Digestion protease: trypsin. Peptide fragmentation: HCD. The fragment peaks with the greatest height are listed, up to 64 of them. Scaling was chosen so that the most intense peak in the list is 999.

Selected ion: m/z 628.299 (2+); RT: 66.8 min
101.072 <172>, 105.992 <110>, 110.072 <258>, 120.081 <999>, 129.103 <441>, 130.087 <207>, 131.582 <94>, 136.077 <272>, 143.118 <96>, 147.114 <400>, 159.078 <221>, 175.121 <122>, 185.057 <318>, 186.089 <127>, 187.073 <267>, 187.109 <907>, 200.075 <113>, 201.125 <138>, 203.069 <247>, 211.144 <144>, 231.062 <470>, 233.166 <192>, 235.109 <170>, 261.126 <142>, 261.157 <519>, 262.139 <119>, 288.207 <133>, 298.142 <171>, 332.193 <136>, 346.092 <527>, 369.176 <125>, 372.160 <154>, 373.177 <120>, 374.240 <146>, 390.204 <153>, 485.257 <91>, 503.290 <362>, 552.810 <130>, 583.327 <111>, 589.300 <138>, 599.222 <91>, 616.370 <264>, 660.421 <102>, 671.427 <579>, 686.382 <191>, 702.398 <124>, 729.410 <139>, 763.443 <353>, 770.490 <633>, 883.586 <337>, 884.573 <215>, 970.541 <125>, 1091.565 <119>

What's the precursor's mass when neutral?
That works out to 1254.583 Da: (m/z − 1.00728) × 2.

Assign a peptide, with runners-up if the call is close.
{"DDDFFIELNK": "99%"}

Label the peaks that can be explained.
120.081  immonium F
129.103  y1-18
130.087  y1-17
147.114  y1
203.069  a2
231.062  b2
261.157  y2
346.092  b3
374.240  y3
390.204  int FIE
503.290  y4
616.370  y5
763.443  y6

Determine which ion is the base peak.
Ion immonium F is the peak at m/z 120.081: the immonium ion of phenylalanine.